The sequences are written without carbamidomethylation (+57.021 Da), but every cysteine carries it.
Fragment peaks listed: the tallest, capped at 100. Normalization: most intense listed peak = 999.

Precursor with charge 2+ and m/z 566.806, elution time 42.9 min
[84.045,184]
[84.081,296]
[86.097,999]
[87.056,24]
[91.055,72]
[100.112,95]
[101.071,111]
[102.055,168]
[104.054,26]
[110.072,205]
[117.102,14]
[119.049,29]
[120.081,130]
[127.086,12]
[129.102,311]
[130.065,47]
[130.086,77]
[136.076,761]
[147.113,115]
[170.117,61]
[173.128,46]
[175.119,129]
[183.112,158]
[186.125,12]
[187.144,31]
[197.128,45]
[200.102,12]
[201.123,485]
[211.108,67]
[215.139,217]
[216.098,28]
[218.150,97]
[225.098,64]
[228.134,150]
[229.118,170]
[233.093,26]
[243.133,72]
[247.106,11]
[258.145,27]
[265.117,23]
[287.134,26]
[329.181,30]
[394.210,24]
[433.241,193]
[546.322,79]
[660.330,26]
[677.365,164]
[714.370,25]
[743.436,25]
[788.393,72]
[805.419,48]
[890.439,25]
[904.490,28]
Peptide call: EVVQMISQAK
ID confidence: confident
Chemical formula: C48H85N13O16S
Monoisotopic mass: 1131.5958 Da
Share of listed intensity explained: 62%
Bond coverage: 7 of 9
Order not shown by the fragments: E1-V2, S7-Q8
What each peak is: 147.113: y1, 218.150: y2, 433.241: y4, 546.322: y5, 677.365: y6, 805.419: y7, 904.490: y8, 229.118: b2, 129.102: y1-H2O, 130.086: y1-NH3, 329.181: y3-NH3, 788.393: y7-NH3, 394.210: y7-H2O^2+, 211.108: b2-H2O, 102.055: a1, 201.123: a2, 200.102: internal QA, 216.098: internal SQ, 228.134: internal VQ, 287.134: internal SQA, 84.045: immonium E-H2O, 84.081: immonium K-NH3, 86.097: immonium L/I, 101.071: immonium Q, 104.054: immonium M

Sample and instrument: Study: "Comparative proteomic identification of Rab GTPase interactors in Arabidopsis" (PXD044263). This sample is of Arabidopsis thaliana origin. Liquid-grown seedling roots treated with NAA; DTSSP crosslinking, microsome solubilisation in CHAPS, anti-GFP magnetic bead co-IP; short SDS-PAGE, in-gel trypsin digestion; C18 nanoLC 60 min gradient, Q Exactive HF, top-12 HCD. Sample details: strain: Col-0; material: roots; treatment: naphthyl acetic acid; dose: 5 µM; time: 3 days after treatment (17 days growth); medium: 0.3x Murashige and Skoog, 1% sucrose, liquid; extract: anti-GFP co-immunoprecipitation of crosslinked microsomes. Protein cleavage by trypsin.